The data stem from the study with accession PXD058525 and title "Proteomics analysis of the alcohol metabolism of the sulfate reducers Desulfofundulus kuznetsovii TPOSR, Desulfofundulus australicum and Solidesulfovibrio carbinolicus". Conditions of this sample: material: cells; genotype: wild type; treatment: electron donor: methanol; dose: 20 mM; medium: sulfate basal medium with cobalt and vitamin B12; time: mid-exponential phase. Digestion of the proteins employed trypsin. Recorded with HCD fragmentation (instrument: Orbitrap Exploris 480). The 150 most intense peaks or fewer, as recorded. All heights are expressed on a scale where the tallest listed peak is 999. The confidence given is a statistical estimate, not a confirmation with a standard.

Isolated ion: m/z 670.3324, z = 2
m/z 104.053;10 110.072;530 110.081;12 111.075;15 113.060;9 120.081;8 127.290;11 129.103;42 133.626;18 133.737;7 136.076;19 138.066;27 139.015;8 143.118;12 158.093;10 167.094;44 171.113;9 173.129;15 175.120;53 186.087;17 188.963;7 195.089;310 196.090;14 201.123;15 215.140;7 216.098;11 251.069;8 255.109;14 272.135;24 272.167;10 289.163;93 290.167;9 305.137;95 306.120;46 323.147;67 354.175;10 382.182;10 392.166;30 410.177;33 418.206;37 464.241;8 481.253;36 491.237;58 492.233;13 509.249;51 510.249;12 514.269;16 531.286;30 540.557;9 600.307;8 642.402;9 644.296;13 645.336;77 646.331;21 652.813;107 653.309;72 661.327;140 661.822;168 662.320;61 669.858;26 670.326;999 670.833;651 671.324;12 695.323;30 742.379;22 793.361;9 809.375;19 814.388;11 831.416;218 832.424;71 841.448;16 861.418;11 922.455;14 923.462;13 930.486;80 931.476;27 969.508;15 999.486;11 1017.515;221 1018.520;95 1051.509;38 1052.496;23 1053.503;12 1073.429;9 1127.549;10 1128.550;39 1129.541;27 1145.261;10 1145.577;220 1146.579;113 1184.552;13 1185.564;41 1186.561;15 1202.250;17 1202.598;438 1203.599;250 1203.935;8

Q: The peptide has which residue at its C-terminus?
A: The residue is arginine (R).

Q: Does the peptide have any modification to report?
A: Negative.

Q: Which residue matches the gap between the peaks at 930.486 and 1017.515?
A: Taking the difference yields 87.029, in agreement with serine (S), residue mass 87.032.

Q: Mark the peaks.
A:
175.120 y1+
289.163 y2+
418.206 y3+
531.286 y4+
645.336 y5+
831.416 y6+
930.486 y7+
1017.515 y8+
1145.577 y9+
1202.598 y10+
195.089 b2+
323.147 b3+
410.177 b4+
509.249 b5+
695.323 b6+
809.375 b7+
922.455 b8+
1051.509 b9+
158.093 y1-NH3+
272.135 y2-NH3+
514.269 y4-NH3+
814.388 y6-NH3+
1128.550 y9-NH3+
1185.564 y10-NH3+
305.137 b3-H2O+
306.120 b3-NH3+
392.166 b4-H2O+
491.237 b5-H2O+
167.094 a2+
481.253 a5+
661.327 precursor-H2O++
661.822 precursor-NH3++
186.087 internal-GQ
216.098 internal-QS
110.072 immonium H
111.075 immonium H iso1
196.090 b2+ iso1
290.167 y2+ iso1
510.249 b5+ iso1
662.320 precursor-NH3++ iso1
832.424 y6+ iso1
923.462 b8+ iso1
1018.520 y8+ iso1
1146.579 y9+ iso1
1186.561 y10-NH3+ iso1
1203.599 y10+ iso1

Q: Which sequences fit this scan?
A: HGQSVWNLENR
Chance of being right: 99%

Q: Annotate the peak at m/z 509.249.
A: mz=509.249; ion=b5+; description=the first 5 residues (HGQSV), charge 1+

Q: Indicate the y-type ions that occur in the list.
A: y1, y2, y3, y4, y5, y6, y7, y8, y9 and y10.

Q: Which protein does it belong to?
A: 2,3-bisphosphoglycerate-dependent phosphoglycerate mutase (gpmA, A0A4P6HK90, Solidesulfovibrio carbinolicus), residues 9 to 19.